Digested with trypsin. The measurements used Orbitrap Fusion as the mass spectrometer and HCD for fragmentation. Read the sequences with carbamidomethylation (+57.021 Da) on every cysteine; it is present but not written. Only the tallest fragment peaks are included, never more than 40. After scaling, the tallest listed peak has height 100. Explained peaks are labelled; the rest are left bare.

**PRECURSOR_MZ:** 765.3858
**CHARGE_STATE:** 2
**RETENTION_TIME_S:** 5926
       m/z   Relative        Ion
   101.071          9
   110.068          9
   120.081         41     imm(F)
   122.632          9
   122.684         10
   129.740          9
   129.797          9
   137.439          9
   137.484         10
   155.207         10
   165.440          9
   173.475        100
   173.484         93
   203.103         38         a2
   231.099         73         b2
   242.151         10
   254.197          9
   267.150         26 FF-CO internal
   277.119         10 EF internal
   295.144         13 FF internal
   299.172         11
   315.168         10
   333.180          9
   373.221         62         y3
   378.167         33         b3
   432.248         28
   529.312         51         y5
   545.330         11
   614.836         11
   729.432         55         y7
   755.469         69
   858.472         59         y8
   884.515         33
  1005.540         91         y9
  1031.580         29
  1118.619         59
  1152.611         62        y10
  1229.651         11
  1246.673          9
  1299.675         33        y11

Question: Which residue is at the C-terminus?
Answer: Arginine [R].

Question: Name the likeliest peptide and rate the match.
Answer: TEFFFESLGVPTR
Chance of being right: 0.99
Probable co-eluting peptide: LGIQSFEPLLVEGK/2 at m/z 765.43, with y3 at 333.18; y4 at 432.25; y5 at 545.33; y7 at 755.47; y8 at 884.52; y9 at 1031.58; y10 at 1118.62; y11 at 1246.67